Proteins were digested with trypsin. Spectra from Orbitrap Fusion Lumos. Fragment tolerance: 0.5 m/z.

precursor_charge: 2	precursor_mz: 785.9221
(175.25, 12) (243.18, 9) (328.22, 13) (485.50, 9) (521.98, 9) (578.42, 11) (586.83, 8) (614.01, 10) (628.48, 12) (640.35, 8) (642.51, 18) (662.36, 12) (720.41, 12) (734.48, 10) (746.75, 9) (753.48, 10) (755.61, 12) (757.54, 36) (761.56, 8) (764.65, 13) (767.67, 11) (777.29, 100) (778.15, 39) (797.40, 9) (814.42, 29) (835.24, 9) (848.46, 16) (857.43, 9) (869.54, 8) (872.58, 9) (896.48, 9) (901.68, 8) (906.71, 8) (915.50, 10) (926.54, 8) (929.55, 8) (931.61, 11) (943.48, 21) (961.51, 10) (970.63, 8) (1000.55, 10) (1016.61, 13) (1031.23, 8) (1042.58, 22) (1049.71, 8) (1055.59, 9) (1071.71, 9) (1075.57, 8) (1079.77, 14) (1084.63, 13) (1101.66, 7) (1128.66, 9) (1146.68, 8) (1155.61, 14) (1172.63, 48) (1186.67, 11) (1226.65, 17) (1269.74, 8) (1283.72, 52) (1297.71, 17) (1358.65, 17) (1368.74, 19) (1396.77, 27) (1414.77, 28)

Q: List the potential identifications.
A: RMPGLSGDEVLAAVR
Probability correct: 0.99

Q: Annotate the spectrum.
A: 175.25 [y1]; 628.48 [y6]; 757.54 [y7]; 872.58 [y8]; 929.55 [y9]; 1016.61 [y10]; 1186.67 [y12]; 1283.72 [y13]; 1414.77 [y14]; 814.42 [b8]; 943.48 [b9]; 1042.58 [b10]; 521.98 [b10++]; 1155.61 [b11]; 578.42 [b11++]; 1226.65 [b12]; 614.01 [b12++]; 1297.71 [b13]; 1396.77 [b14]; 328.22 [y3-NH3]; 797.40 [b8-NH3]; 926.54 [b9-NH3]; 640.35 [b13-H2O++]; 915.50 [a9]; 1269.74 [a13]; 1368.74 [a14]; 642.51 [b6 or y13++]; 777.29 [prec-H2O++]

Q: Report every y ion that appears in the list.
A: y1, y6, y7, y8, y9, y10, y12, y13 and y14.